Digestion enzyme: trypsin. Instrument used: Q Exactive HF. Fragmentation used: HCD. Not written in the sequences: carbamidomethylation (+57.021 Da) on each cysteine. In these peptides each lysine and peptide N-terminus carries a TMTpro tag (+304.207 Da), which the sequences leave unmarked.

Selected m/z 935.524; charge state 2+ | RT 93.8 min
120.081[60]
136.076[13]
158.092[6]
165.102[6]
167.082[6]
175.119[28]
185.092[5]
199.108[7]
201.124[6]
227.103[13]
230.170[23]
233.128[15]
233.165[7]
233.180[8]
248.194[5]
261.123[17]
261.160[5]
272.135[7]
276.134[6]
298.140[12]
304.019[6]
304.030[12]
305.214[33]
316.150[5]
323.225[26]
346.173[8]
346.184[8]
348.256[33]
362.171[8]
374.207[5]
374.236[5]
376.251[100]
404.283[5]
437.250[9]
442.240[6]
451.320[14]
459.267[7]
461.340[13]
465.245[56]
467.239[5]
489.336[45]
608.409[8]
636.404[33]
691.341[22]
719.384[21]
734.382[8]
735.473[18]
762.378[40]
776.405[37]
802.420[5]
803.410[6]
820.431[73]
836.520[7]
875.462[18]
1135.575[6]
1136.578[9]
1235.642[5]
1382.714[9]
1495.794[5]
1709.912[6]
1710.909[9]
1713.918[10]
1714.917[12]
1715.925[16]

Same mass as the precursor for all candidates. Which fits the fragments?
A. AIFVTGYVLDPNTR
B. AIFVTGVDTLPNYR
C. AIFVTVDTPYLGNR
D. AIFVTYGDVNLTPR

Answer: C
Matched b and y ion counts: 7 for A, 7 for B, 11 for C and 7 for D.

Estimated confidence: high, 99%
Annotated peaks: [(120.081, "imm. F"), (136.076, "imm. Y"), (158.092, "y1-NH3"), (175.119, "y1"), (199.108, "int. TP"), (201.124, "int. VT"), (233.128, "int. PY-CO"), (233.165, "int. IF-CO"), (261.123, "int. PY"), (261.160, "int. IF"), (272.135, "y2-NH3"), (298.140, "int. TVD-H2O"), (305.214, "whole tag"), (316.150, "int. TVD"), (346.184, "y3"), (348.256, "a1"), (362.171, "int. TPY"), (374.207, "int. PYL"), (376.251, "b1"), (442.240, "y4-NH3"), (459.267, "y4"), (461.340, "a2"), (489.336, "b2"), (608.409, "a3"), (636.404, "b3"), (719.384, "y6"), (735.473, "b4"), (802.420, "y7-H2O"), (803.410, "y7-NH3"), (820.431, "y7"), (836.520, "b5"), (1135.575, "y10"), (1136.578, "y10 M+1")]